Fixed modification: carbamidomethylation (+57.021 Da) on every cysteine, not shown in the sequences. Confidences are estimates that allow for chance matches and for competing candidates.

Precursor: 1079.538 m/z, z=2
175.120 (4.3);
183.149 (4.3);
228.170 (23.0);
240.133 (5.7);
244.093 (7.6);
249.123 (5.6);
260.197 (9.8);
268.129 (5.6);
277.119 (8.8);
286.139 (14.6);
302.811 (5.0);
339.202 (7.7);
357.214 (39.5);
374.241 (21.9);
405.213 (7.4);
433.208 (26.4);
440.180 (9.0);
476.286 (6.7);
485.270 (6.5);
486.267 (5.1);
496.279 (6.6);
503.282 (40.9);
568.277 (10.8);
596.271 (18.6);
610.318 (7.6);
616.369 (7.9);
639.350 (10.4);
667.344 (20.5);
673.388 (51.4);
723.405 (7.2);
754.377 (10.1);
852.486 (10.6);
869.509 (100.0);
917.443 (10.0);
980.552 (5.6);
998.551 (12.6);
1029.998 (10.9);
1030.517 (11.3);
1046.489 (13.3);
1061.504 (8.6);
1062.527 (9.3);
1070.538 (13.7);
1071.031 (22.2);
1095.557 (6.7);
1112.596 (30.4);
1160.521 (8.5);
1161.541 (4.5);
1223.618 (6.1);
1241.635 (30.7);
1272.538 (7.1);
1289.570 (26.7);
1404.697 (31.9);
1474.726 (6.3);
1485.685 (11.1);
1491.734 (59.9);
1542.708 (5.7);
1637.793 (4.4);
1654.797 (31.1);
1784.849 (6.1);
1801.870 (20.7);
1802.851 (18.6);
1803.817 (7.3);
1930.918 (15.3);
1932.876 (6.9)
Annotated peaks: 260.197 y2, 374.241 y3, 503.282 y4, 616.369 y5, 673.388 y6, 869.509 y8, 998.551 y9, 1112.596 y10, 1241.635 y11, 1404.697 y12, 1491.734 y13, 1654.797 y14, 1801.870 y15, 1930.918 y16, 1029.998 y17 2+, 228.170 b2, 357.214 b3, 667.344 b5, 754.377 b6, 917.443 b7, 1046.489 b8, 1160.521 b9, 1289.570 b10, 1485.685 b12, 1542.708 b13, 1784.849 b15, 485.270 y4-H2O, 852.486 y8-NH3, 980.552 y9-H2O, 1095.557 y10-NH3, 1223.618 y11-H2O, 1474.726 y13-NH3, 339.202 b3-H2O, 486.267 b4-H2O, 1272.538 b10-NH3, 1637.793 b14-H2O, 639.350 a5, 1070.538 precursor-H2O 2+, 1071.031 precursor-NH3 2+, 244.093 internal-EN, 249.123 internal-EF-CO, 277.119 internal-EF, 405.213 internal-KEF, 440.180 internal-EFY, 496.279 internal-PVGIE, 568.277 internal-KEFY, 610.318 internal-PVGIEN
Peptide call: VKEFYSYENEPVGIENLK
Assignment confidence: 0.99
Modified residues: none
Calculated mass: 2157.0630 Da
Share of listed intensity explained: 83%
Protein match: Microsomal triglyceride transfer protein large subunit (Mttp, O08601)
Residues: 132-149
Organism: Mus musculus
Order taken from the database: P11-V12, L17-K18

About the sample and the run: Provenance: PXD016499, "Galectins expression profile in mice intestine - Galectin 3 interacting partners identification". The origin of the sample is Mus musculus. Sample details: strain: C57BL/6; material: jejunum enterocytes. Protease used: trypsin. Fragmented using HCD.